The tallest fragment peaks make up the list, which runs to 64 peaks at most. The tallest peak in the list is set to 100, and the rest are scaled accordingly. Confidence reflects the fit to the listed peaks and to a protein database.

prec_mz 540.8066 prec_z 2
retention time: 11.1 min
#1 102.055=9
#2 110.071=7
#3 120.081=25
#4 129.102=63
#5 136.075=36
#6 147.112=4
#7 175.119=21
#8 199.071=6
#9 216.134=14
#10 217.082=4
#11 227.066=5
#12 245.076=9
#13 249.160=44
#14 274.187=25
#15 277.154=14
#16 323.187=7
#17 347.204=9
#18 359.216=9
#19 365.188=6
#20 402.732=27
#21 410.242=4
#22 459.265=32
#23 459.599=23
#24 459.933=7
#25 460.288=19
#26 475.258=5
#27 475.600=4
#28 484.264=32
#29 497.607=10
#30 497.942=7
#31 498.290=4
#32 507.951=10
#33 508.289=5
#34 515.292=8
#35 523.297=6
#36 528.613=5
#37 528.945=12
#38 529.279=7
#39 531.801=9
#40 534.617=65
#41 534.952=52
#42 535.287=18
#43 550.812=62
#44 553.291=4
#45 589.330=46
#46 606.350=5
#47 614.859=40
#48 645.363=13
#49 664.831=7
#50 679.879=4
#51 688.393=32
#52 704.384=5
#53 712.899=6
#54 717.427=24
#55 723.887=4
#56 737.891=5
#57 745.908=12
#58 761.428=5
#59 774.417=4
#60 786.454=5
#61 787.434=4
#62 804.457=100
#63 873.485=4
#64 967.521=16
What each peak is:
mz,ion
804.457,y7
589.330,y5
249.160,a2
136.075,imm. Y
484.264,y8++
402.732,y7++
717.427,y6
175.119,y1
460.288,y4
967.521,y8
277.154,b2
347.204,y3
531.801,precursor-H2O++
359.216,y6++
102.055,imm. E
475.258,b4-NH3
786.454,y7-H2O
787.434,y7-NH3
Shortlist:
- LYSKEITAR (99%)
Precursor mass error: +1.1 ppm
Explained intensity: 39%
Backbone bonds with an ion: 7 of 8
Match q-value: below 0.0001
Protein match: Anion transporter (Amuc_0859, B2UQF7)
Position in protein: 178-186
Taxon: Akkermansia muciniphila
Measured neutral mass: 1079.599 Da
Order not fixed by the main ion series: T7-A8

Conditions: Species of origin: Akkermansia muciniphila ATCC BAA-835. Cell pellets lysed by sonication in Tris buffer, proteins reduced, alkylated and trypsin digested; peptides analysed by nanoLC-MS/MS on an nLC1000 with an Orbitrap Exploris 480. The sample: strain: MucT (ATCC BAA-835); material: cells; medium: basal medium; treatment: vehicle control; time: 21 h. enzyme=trypsin. The measurements used Orbitrap Exploris 480 as the mass spectrometer and HCD for fragmentation.